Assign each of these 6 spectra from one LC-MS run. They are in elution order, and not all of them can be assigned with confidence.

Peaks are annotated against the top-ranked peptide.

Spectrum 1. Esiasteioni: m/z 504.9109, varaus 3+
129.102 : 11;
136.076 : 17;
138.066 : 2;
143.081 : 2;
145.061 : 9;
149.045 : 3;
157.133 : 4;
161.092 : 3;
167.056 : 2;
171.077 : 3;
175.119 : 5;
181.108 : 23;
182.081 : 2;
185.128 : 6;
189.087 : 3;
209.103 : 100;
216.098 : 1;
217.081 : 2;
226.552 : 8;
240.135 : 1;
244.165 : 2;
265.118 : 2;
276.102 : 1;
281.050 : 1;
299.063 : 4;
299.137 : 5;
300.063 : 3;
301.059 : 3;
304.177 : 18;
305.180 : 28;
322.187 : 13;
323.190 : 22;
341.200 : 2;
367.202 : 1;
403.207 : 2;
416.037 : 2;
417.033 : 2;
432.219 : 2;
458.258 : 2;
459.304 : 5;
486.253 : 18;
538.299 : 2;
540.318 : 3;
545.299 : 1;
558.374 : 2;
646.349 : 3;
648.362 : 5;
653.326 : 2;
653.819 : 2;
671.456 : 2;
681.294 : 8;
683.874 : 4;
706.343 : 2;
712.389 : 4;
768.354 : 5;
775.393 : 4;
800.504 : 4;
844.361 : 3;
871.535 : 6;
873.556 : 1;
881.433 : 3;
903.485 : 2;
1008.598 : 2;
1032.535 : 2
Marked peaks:
- y1, 175.119
- y3, 432.219
- y4, 545.299
- y5, 646.349
- y6, 775.393
- y7, 903.485
- y8, 1032.535
- y11²⁺, 706.343
- b2, 189.087
- y10-H2O²⁺, 653.819
- b2-H2O, 171.077
- a2, 161.092
- imm(Y), 136.076
Hits: {"TSEYEKETLQER": "very likely"}
Bonds covered: 9 of 11
Protein match: Chaperonin GroEL (groL, A0ABX5QTC8)
Specificity: one end was not made by the enzyme

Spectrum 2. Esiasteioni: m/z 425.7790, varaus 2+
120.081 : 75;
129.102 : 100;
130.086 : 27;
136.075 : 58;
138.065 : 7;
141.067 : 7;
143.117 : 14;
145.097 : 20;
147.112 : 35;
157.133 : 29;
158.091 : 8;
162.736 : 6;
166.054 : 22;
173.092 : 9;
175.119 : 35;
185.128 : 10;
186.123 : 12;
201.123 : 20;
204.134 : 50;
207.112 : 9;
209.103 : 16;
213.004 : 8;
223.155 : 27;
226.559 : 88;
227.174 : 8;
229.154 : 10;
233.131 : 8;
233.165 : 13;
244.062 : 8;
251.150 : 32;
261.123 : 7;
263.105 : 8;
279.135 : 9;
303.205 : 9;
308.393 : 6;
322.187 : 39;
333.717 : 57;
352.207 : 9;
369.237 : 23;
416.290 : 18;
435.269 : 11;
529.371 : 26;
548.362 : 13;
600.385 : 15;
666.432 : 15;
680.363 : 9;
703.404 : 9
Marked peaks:
- y1, 147.112
- y2, 204.134
- y3, 303.205
- y4, 416.290
- y5, 529.371
- y6, 666.432
- y6²⁺, 333.717
- y7²⁺, 369.237
- b2, 185.128
- b3, 322.187
- b4, 435.269
- b5, 548.362
- y1-H2O, 129.102
- y1-NH3, 130.086
- y2-H2O, 186.123
- a2, 157.133
Hits: {"LAHILVGK": "near certain"}
Bonds covered: 7 of 7
Protein match: GDP-mannose 4,6-dehydratase (gmd, A0ABX5QTE7)
Specificity: one end was not made by the enzyme

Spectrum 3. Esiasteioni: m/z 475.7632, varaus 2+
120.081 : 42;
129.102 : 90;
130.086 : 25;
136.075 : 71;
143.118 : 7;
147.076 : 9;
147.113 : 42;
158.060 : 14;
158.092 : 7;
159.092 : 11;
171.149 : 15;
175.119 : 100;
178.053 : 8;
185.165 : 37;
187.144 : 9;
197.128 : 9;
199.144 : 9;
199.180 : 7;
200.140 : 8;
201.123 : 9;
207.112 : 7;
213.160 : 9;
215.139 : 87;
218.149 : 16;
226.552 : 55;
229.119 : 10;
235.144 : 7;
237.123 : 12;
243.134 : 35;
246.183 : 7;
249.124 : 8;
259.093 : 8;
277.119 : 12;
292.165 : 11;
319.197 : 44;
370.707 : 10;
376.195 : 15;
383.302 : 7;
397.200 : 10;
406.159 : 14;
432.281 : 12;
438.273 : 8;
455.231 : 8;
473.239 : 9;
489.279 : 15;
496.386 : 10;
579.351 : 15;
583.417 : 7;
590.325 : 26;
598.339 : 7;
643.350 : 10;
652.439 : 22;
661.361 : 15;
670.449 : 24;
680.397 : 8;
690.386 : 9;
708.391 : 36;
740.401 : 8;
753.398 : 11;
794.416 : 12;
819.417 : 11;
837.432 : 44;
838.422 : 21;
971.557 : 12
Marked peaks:
- y1, 147.113
- y2, 218.149
- y3, 319.197
- y4, 432.281
- y5, 579.351
- y6, 708.391
- y7, 837.432
- b2, 243.134
- y1-H2O, 129.102
- y1-NH3, 130.086
- y2-H2O, 200.140
- y2-NH3, 201.123
- y6-H2O, 690.386
- y7-H2O, 819.417
- a2, 215.139
- internal EEF, 406.159
- imm(F), 120.081
Hits: {"IEEFITAK": "near certain"}
Bonds covered: 7 of 7
Protein match: Vitamin B12-dependent ribonucleotide reductase (CBS1_01785, A0ABX5QQ49)
Specificity: one end was not made by the enzyme

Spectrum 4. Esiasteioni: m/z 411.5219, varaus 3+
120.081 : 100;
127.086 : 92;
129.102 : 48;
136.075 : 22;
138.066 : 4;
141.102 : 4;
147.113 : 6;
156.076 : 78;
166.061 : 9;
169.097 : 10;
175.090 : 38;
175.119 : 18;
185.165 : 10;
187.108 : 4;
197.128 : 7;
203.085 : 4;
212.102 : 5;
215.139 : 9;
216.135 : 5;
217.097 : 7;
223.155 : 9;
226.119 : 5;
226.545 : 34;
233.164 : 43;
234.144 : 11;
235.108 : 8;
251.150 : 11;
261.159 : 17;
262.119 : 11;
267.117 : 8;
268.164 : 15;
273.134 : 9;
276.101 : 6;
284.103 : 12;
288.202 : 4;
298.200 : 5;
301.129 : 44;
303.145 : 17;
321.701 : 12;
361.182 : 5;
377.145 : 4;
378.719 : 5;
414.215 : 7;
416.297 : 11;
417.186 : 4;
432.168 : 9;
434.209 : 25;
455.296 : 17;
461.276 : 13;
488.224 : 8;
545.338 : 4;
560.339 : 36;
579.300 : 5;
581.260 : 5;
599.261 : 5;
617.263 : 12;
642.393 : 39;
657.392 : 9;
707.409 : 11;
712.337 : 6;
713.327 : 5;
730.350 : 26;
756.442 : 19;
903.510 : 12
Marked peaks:
- y1, 156.076
- y2, 303.145
- y3, 417.186
- y4, 488.224
- y5, 617.263
- y6, 730.350
- y7²⁺, 434.209
- y9²⁺, 581.260
- b2, 203.085
- y1-H2O, 138.066
- y5-H2O, 599.261
- y6-H2O, 712.337
- y6-NH3, 713.327
- a2, 175.090
- internal YHL, 414.215
- internal MYH, 432.168
- imm(F), 120.081
- imm(Y), 136.075
Hits: {"AMYHLEANFH": "near certain"}
Bonds covered: 9 of 9
Protein match: FprA family A-type flavoprotein (CBS1_09745, A0ABX5QU41)
Specificity: one end was not made by the enzyme

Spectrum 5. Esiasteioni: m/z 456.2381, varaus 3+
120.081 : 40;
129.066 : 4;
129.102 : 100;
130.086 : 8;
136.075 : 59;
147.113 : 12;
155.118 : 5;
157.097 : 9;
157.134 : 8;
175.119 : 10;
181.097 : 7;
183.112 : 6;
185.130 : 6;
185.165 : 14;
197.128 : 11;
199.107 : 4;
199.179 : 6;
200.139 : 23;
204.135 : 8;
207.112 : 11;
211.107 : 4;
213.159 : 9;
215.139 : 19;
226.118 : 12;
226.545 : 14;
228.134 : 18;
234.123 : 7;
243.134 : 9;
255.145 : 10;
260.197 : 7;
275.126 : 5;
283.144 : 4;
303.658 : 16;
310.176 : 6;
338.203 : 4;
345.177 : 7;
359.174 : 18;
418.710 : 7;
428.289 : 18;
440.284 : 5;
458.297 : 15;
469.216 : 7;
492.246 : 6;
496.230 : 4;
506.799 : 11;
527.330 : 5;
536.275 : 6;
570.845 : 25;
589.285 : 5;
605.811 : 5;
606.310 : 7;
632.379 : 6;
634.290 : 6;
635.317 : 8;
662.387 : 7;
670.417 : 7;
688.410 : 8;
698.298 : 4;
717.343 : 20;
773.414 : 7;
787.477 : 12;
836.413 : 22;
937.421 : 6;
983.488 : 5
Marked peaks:
- y1, 147.113
- y2, 204.135
- y7, 836.413
- y7²⁺, 418.710
- y8, 983.488
- y8²⁺, 492.246
- y10²⁺, 605.811
- b2, 157.097
- y1-NH3, 130.086
- a2, 129.102
- internal NFP, 359.174
- imm(F), 120.081
- imm(Y), 136.075
- y10²⁺ isotope, 606.310
Hits: {"GVINFPKDYEGK": "likely"}

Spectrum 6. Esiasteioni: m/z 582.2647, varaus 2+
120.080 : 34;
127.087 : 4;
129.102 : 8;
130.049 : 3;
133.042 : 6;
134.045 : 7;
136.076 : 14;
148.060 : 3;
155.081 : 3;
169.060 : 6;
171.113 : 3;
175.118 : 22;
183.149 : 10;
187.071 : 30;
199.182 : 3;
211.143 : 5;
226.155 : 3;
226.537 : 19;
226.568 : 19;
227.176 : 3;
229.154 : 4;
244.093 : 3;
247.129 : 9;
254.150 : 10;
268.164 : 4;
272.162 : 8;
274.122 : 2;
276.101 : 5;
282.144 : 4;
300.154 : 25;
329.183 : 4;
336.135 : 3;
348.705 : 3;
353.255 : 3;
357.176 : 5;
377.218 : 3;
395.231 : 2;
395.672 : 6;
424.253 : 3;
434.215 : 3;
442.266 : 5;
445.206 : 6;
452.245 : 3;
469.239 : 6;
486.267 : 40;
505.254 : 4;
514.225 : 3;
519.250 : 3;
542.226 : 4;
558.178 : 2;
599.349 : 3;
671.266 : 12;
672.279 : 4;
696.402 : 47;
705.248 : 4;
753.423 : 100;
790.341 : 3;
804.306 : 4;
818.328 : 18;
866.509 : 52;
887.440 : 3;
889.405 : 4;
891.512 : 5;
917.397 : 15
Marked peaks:
- y1, 134.045
- y2, 247.129
- b2, 274.122
- b4, 542.226
- b5, 671.266
- b5²⁺, 336.135
- b6, 818.328
- b7, 917.397
- a4, 514.225
- a6, 790.341
- a7, 889.405
- imm(F), 120.080
- imm(C(cam)), 133.042
Hits: {"IC(+57.02)MHEFVID": "likely"}

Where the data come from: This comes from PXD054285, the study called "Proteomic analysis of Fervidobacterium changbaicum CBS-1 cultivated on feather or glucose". Species sampled: Fervidobacterium changbaicum. Sample conditions: strain: CBS-1; genome: CP026721. The proteins underwent trypsin digestion. These spectra were measured on Orbitrap Exploris 480.